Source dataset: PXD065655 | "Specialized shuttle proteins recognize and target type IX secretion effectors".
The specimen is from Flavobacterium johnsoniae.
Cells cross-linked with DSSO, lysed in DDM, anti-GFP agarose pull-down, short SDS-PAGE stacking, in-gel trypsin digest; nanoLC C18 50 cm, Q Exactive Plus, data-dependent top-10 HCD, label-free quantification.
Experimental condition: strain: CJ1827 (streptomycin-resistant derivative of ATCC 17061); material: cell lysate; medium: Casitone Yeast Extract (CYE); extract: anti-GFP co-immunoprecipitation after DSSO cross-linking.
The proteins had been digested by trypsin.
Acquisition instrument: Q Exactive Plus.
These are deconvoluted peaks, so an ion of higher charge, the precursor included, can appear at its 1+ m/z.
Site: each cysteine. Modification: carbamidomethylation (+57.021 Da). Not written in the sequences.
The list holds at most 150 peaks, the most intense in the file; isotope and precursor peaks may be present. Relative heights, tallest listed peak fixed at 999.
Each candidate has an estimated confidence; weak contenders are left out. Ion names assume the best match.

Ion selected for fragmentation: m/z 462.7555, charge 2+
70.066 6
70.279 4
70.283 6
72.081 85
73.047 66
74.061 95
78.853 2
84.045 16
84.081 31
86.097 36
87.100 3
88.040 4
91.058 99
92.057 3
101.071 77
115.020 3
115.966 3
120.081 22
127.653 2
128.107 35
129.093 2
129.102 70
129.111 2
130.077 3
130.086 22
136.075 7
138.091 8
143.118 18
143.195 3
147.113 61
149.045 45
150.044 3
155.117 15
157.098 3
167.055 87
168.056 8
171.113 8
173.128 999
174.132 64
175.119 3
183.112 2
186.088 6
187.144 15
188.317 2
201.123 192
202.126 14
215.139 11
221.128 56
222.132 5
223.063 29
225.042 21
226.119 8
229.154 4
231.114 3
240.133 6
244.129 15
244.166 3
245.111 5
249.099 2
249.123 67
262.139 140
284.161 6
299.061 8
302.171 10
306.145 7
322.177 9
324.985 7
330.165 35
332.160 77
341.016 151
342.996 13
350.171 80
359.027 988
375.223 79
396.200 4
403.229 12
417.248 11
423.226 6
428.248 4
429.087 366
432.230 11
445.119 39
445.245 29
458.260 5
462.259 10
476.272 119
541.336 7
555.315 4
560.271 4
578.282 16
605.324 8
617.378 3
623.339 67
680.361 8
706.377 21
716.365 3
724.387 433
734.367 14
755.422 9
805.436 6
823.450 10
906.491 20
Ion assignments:
y1+ +K: 147.113
y2+ +D: 262.139
y3+ +I: 375.223
y4+ +T: 476.272
y5+ +F: 623.339
y6+ +T: 724.387
y7+ +V: 823.450
b2+ +TV: 201.123
b3+ +T: 302.171
y1-H2O+: 129.102
y1-NH3+: 130.086
y2-H2O+: 244.129
y2-NH3+: 245.111
y4-H2O+: 458.260
y5-H2O+: 605.324
y6-H2O+: 706.377
y7-H2O++: 403.229
b2-H2O+: 183.112
b3-H2O+: 284.161
a1+: 74.061
a2+: 173.128
internal TI-CO: 187.144
internal TI: 215.139
internal TF-CO: 221.128
internal TF-H2O: 231.114
internal TF: 249.123
internal TID: 330.165
internal TFT-H2O: 332.160
internal TFT: 350.171
immonium V: 72.081
immonium K-NH3: 84.081
immonium L/I: 86.097
immonium D: 88.040
immonium F: 120.081
immonium L/I 13C: 87.100
a2+ 13C: 174.132
b2+ 13C: 202.126
internal TF-CO 13C: 222.132
Top hit: TVTFTIDK (confidence 99%)
Share of listed intensity explained: 56%
Backbone bonds with an ion: 7 of 7
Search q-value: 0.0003